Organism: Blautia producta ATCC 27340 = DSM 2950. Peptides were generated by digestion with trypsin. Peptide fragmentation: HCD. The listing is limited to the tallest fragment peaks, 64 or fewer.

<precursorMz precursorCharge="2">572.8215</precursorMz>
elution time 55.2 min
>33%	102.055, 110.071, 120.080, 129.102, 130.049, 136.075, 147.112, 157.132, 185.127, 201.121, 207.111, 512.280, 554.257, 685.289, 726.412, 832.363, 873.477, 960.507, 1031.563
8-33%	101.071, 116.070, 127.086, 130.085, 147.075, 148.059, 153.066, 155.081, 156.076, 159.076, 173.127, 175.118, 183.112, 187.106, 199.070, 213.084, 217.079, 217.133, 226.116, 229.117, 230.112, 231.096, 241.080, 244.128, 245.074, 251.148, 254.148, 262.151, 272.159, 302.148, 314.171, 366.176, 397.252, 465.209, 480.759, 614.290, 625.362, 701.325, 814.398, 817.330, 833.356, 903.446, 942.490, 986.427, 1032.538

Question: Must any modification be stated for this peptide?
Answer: No, there is none to report.

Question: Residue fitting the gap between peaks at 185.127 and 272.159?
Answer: The gap amounts to 87.032; the matching residue is serine (S) at residue mass 87.032.

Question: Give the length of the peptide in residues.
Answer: Peptide length = 10 residues.

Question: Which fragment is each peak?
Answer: 147.112 -> y1 +K | 397.252 -> y3 +HI | 512.280 -> y4 +D | 625.362 -> y5 +I | 726.412 -> y6 +T | 873.477 -> y7 +F | 960.507 -> y8 +S | 480.759 -> y8 2+ | 185.127 -> b2 +IA | 272.159 -> b3 +S | 129.102 -> y1-H2O | 130.085 -> y1-NH3 | 942.490 -> y8-H2O | 254.148 -> b3-H2O | 157.132 -> a2 | 366.176 -> internal IDH | 110.071 -> imm H | 120.080 -> imm F

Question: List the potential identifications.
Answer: IASFTIDHIK
How sure: firm

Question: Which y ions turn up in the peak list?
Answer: y1, y3, y4, y5, y6, y7 and y8.

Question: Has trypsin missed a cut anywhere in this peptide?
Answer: No, none.